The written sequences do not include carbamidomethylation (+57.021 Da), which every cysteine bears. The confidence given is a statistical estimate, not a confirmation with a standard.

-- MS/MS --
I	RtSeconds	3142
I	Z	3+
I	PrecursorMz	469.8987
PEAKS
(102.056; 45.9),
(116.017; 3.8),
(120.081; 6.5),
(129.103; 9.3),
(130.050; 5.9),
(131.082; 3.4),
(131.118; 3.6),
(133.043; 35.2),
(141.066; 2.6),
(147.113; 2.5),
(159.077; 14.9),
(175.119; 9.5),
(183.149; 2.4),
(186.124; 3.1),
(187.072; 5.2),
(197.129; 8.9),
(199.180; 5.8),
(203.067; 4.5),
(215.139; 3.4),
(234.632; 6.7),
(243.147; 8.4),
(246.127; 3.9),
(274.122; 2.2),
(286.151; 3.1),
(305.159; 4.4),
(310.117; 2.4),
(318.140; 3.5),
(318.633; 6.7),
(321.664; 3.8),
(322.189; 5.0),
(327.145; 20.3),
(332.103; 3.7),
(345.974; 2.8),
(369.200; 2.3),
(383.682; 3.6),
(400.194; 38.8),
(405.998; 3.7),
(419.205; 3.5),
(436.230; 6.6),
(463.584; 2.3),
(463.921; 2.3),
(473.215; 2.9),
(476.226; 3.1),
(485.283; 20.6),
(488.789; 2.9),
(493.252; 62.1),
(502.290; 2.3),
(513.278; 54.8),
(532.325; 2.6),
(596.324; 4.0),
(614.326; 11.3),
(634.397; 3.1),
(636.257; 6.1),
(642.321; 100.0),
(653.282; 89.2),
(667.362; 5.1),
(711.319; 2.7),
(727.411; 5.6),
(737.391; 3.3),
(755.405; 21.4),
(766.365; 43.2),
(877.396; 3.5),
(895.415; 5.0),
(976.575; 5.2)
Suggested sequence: RENIEICGNFR
Conf.: confident
Mods: only the fixed ones
Molecular formula: C58H94N20O19S
Matched intensity: 81%
Cleavages seen: 9 of 10
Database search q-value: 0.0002
Source protein: Uncharacterized protein (WBGene00113968, A0A2A6BKQ8)
Residues: 124-134
Protein's organism: Pristionchus pacificus
Precursor neutral mass: 1406.674 Da
Order taken from the database: R1-E2
Annotation:
immonium E 102.056
immonium F 120.081
immonium C(cam) 133.043
y1 175.119
internal-IC-28 246.127
internal-IC 274.122
b2 286.151
y2-17 305.159
y5-17(2+) 318.633
b5(2+) 321.664
y2 322.189
y5(2+) 327.145
internal-CGN 332.103
b6-18(2+) 369.200
b3 400.194
y3-17 419.205
y3 436.230
y4-17 476.226
a4 485.283
y4 493.252
b4 513.278
a5 614.326
y5-17 636.257
b5 642.321
y5 653.282
a6 727.411
b6-18 737.391
b6 755.405
y6 766.365
y7-18 877.396
y7 895.415

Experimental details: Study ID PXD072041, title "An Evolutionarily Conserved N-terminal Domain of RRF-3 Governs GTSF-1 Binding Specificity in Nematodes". Species in the dataset: Caenorhabditis briggsae and Pristionchus pacificus. Conditions of this sample: material: whole animals (gravid adults); genotype: wild type; treatment: IgG control (rabbit IgG); time: adult; extract: immunoprecipitation. Protease: trypsin. Instrument: Q Exactive Plus (fragmentation by HCD).